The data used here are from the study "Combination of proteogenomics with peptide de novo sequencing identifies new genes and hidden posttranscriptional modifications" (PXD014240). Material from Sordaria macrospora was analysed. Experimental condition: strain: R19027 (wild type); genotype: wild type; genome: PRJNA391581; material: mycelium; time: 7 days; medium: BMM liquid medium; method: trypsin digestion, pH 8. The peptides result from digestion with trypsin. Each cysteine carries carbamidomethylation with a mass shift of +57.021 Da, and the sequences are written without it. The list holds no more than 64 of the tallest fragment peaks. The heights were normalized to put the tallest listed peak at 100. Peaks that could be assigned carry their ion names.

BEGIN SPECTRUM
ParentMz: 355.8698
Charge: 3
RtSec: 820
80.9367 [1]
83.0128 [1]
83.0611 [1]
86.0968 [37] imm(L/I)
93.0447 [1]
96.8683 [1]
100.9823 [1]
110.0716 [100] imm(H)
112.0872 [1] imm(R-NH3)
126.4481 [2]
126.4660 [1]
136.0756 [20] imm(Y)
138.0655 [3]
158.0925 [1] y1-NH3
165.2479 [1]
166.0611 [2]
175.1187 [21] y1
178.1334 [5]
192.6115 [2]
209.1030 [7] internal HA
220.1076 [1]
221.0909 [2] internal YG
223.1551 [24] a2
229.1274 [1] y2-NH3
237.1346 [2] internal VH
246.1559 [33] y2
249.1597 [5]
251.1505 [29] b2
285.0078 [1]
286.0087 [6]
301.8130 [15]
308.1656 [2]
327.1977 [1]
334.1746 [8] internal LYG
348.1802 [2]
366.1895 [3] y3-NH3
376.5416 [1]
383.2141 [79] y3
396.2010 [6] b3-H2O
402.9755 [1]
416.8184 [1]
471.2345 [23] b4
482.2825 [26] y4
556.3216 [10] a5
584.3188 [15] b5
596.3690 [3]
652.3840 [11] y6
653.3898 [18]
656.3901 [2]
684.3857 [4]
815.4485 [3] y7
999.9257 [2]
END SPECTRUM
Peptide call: HLYGLVHAR
Match probability: 0.99
Elemental formula: C49H76N16O11
Precursor error: -0.4 ppm
Share of listed intensity explained: 84%
Cleavages seen: 7 of 8
Organism: Sordaria macrospora
Neutral mass: 1064.588 Da